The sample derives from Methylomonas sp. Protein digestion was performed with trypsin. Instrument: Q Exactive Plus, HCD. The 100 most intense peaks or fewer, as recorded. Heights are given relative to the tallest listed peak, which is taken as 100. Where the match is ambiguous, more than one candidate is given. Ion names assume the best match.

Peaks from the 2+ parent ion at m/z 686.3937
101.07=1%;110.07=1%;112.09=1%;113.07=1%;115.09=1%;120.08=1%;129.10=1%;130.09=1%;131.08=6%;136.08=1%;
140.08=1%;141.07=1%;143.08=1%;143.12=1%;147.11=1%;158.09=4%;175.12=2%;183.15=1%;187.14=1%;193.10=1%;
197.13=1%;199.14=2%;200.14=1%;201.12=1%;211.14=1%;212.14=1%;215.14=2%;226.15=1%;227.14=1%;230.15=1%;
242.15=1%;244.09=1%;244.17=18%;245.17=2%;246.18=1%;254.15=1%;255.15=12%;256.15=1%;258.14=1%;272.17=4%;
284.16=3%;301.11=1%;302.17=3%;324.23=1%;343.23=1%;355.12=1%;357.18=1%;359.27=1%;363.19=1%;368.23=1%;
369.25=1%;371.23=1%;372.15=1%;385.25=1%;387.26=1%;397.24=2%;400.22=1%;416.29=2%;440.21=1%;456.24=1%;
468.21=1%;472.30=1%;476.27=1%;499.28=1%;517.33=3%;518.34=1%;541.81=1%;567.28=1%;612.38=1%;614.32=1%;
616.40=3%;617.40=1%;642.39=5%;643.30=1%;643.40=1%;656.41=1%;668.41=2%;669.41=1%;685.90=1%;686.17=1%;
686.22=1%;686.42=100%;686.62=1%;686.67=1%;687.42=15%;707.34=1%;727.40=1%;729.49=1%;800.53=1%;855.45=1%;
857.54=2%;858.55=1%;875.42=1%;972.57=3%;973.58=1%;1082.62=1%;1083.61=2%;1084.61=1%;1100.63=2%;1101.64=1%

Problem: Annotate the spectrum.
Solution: 101.07 = imm(Q), 129.10 = y1-H2O, 130.09 = y1-NH3, 131.08 = a1, 147.11 = y1, 242.15 = int. GAI, 244.09 = int. DGA, 244.17 = a2, 245.17 = a2 13C, 246.18 = y2, 254.15 = b2-H2O, 258.14 = int. VTG, 301.11 = int. QDG, 357.18 = int. LQD, 359.27 = y3, 371.23 = int. IVTG, 372.15 = int. QDGA, 400.22 = b3, 416.29 = y4, 517.33 = y5, 518.34 = y5 13C, 541.81 = y11-H2O++, 616.40 = y6, 617.40 = y6 13C, 643.30 = b6, 729.49 = y7, 800.53 = y8, 855.45 = b8, 857.54 = y9, 858.55 = y9 13C, 972.57 = y10, 973.58 = y10 13C, 1082.62 = y11-H2O, 1083.61 = y11-NH3, 1084.61 = y11-NH3 13C, 1100.63 = y11, 1101.64 = y11 13C

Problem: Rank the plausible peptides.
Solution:
1) [Carbamidomethyl]-TLQDGAIVTGIVK [good, 85%]

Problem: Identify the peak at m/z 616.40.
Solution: The annotation at m/z 616.40 is y6, which stands for the last 6 residues (VTGIVK), charge 1+.

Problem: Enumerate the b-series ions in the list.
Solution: b3, b6 and b8.

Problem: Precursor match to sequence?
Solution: By calculation the m/z is 686.3957, which means an error of -3.0 ppm.

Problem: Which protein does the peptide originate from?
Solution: 30S ribosomal protein S1 (rpsA, A0A177MB52, Methylomonas methanica), residues 188 to 200 (not unique: other genes encoding it, 2).